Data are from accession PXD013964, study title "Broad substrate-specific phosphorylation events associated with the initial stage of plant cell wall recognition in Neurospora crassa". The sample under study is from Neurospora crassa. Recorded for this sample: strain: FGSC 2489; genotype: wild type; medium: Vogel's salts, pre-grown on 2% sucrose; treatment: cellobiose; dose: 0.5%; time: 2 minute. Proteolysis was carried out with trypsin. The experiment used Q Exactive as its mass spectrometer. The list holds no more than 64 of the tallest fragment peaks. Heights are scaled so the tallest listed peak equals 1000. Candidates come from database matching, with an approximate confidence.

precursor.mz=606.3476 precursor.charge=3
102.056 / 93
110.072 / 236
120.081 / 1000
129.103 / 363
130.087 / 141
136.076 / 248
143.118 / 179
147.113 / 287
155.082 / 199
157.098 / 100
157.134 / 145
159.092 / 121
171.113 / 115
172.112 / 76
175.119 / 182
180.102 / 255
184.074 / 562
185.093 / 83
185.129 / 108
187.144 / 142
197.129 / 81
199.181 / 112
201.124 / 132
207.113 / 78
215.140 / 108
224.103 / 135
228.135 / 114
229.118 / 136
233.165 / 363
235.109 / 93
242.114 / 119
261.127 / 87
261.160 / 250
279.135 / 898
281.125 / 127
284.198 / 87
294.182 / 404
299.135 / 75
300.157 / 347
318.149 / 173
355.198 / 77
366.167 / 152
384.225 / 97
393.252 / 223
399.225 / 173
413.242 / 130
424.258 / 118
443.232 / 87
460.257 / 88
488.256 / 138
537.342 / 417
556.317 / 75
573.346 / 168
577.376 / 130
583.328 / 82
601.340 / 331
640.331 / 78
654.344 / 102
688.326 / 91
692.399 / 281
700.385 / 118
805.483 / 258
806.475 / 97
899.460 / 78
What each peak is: 120.081 -> immonium F | 537.342 -> b6-CH4SO | 294.182 -> y2 | 129.103 -> y1-H2O | 300.157 -> internal LDA | 601.340 -> b6 | 147.113 -> y1 | 692.399 -> y6 | 805.483 -> y7 | 393.252 -> y3 | 399.225 -> internal GLLD | 318.149 -> b3 | 573.346 -> a6 | 130.087 -> y1-NH3 | 488.256 -> b5 | 224.103 -> internal PGS-H2O | 413.242 -> internal LLDA | 577.376 -> y5 | 242.114 -> internal PGS | 424.258 -> b5-CH4SO | 228.135 -> internal GLG | 460.257 -> a5 | 261.127 -> b2 | 284.198 -> internal LGL | 583.328 -> b6-H2O | 197.129 -> y3++ | 899.460 -> b10 | 355.198 -> internal LPGS | 299.135 -> internal PGSG
Proposed sequence: LM(+15.99)GLGLPGSGLLDAIVFK
Match probability: 0.99
PTMs: oxidation on M2
Formula: C84H141N19O23S
Theoretical neutral mass: 1816.0168 Da
Precursor mass error: +2.3 ppm
Explained intensity: 50%
Cleavages seen: 11 of 17
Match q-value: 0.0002
Taxon: Neurospora crassa